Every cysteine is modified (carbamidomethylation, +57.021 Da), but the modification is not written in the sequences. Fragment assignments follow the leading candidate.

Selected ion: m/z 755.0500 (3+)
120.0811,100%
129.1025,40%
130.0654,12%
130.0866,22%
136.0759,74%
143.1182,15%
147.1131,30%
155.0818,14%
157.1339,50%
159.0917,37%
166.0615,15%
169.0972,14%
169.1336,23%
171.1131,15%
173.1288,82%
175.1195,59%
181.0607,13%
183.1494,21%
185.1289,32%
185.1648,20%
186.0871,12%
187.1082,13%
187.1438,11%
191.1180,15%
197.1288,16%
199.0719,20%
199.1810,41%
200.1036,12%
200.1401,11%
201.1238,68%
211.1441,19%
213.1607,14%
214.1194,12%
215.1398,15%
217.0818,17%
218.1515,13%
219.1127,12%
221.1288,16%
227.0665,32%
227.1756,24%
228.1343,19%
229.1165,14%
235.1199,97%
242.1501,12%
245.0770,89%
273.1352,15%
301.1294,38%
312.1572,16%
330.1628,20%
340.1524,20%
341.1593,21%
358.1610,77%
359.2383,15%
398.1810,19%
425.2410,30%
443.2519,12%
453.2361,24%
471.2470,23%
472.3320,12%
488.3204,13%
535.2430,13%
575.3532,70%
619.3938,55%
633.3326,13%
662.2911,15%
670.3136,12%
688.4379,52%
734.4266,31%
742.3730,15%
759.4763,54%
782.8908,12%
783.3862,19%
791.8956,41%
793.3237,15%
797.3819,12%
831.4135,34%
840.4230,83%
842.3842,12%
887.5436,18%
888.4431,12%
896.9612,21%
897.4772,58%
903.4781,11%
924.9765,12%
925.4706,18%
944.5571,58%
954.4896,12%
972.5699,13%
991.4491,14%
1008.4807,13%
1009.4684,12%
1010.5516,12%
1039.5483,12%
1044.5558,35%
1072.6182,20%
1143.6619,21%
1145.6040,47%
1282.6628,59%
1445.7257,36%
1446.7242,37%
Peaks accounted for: 120.0811 Imm-F, 136.0759 Imm-Y, 175.1195 y1, 217.0818 a2, 227.0665 b2-H2O, 245.0770 b2, 330.1628 a3, 340.1524 b3-H2O, 358.1610 b3, 359.2383 y3, 398.1810 internal-PHY, 443.2519 a4, 453.2361 b4-H2O, 471.2470 b4, 535.2430 internal-PHYH, 619.3938 y5, 734.4266 y6, 782.8908 y12-H2O++, 783.3862 y12-NH3++, 791.8956 y12++, 831.4135 y13-H2O++, 840.4230 y13++, 888.4431 y14-NH3++, 896.9612 y14++, 897.4772 y7, 1044.5558 y8, 1145.6040 y9, 1282.6628 y10, 1445.7257 y11, 1446.7242 y11 iso1
Suggested sequence: EDLILPHYHTFYDFIIAR - good, 90%
PTMs: none; Precursor mass error: -8.5 ppm; Matched intensity: 42%; Bonds covered: 14 of 17; Protein match: Protein FAM50B (FAM50B, Q9Y247); Species: Homo sapiens

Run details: Sample source (organism): Homo sapiens. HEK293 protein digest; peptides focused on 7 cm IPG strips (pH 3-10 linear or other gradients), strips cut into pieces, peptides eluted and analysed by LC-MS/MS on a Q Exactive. Recorded for this sample: run type: fraction series; strain: HEK293; material: cells; dose: 250 µg peptide; fraction: 04. Digestion protease: trypsin. Peptide fragmentation: HCD.